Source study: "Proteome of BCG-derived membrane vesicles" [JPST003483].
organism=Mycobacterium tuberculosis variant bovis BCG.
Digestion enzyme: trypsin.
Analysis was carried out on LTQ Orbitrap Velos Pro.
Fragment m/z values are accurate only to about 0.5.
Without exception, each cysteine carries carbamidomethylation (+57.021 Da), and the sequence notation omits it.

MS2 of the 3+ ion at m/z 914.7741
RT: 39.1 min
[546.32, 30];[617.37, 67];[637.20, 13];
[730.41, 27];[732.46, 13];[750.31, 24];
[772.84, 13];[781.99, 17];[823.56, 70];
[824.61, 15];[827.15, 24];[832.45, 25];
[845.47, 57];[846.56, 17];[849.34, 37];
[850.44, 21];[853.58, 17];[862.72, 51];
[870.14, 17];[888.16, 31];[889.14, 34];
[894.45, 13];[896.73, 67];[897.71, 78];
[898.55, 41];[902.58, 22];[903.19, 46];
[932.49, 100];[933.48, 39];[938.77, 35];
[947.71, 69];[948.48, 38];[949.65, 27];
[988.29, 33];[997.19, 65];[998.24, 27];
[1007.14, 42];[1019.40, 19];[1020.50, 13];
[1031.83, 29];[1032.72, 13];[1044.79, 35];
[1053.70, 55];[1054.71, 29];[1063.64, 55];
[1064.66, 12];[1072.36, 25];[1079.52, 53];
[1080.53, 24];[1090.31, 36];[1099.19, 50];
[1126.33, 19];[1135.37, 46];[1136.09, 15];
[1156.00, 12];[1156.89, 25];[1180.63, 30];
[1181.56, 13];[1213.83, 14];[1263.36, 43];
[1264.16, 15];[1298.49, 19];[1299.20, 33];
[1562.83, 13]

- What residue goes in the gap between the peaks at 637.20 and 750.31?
  Subtraction gives 113.11, which matches the residue mass of leucine or isoleucine (L/I) (113.08).

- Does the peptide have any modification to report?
  No modification to report.

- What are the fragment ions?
  546.32 [y5+]; 617.37 [y6+ +A]; 730.41 [y7+ +I]; 845.47 [y8+ +D]; 932.49 [y9+ +S]; 1079.52 [y10+ +F]; 1180.63 [y11+ +T]; 827.15 [y16++]; 862.72 [y17++ +A]; 947.71 [y19++ +VA]; 997.19 [y20++ +V]; 1053.70 [y21++ +L]; 1135.37 [y22++ +Y]; 637.20 [b6+]; 750.31 [b7+ +L]; 849.34 [b8+ +V]; 1019.40 [b10+ +VA]; 1562.83 [b16+]; 781.99 [b16++]; 832.45 [b17++ +T]; 1007.14 [b20++ +FSD]; 1063.64 [b21++ +I]; 1099.19 [b22++ +A]; 1156.00 [b23++ +N]; 1213.83 [b24++ +D]; 1263.36 [b25++ +V]; 1298.49 [b26++ +A]; 853.58 [y17-H2O++]; 1126.33 [y22-H2O++]; 772.84 [b16-H2O++]; 823.56 [b17-H2O++]; 846.56 [y8+ isotope]; 850.44 [b8+ isotope]; 933.48 [y9+ isotope]; 1020.50 [b10+ isotope]; 1080.53 [y10+ isotope]; 1181.56 [y11+ isotope]

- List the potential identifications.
  DGDDAYLVVAADKGTATFSDIANDVAK [0.99]